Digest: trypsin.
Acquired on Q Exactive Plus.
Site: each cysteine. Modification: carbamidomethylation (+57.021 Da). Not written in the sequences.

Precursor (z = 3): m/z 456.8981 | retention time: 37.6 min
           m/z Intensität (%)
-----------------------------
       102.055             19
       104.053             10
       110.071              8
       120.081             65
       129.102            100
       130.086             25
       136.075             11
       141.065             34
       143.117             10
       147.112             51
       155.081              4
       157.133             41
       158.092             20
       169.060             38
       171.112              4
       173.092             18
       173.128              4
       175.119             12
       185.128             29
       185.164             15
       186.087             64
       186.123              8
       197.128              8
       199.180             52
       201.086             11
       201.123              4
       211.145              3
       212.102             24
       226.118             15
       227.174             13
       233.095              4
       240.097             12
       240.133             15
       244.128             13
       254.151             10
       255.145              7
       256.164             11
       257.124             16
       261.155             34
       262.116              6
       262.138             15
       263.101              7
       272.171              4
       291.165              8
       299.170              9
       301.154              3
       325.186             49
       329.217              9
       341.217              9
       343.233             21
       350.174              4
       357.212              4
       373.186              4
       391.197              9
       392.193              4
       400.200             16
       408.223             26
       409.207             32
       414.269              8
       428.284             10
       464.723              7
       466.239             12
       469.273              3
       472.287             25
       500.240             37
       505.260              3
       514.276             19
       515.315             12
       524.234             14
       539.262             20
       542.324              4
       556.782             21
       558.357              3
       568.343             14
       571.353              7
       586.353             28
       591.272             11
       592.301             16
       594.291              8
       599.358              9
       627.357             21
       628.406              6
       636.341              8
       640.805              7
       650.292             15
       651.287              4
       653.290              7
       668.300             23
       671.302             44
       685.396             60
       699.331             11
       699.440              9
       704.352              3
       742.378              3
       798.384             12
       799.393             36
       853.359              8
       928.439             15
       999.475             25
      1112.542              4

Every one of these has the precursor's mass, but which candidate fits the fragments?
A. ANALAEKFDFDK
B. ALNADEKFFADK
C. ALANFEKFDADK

Final answer: A, ANALAEKFDFDK.

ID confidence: firm
Ion assignments: 102.055 is imm. E; 120.081 is imm. F; 129.102 is y1-H2O; 130.086 is y1-NH3; 147.112 is y1; 158.092 is a2; 169.060 is b2-NH3; 186.087 is b2; 240.097 is b3-NH3; 244.128 is y2-H2O; 256.164 is internal-ALA; 257.124 is b3; 262.138 is y2; 299.170 is internal-NAL; 391.197 is y3-H2O; 400.200 is y6++; 409.207 is y3; 464.723 is y7++; 500.240 is y8++; 524.234 is y4; 556.782 is y9++; 592.301 is y10++; 640.805 is y11-NH3++; 653.290 is y5-H2O; 671.302 is y5; 799.393 is y6; 928.439 is y7; 999.475 is y8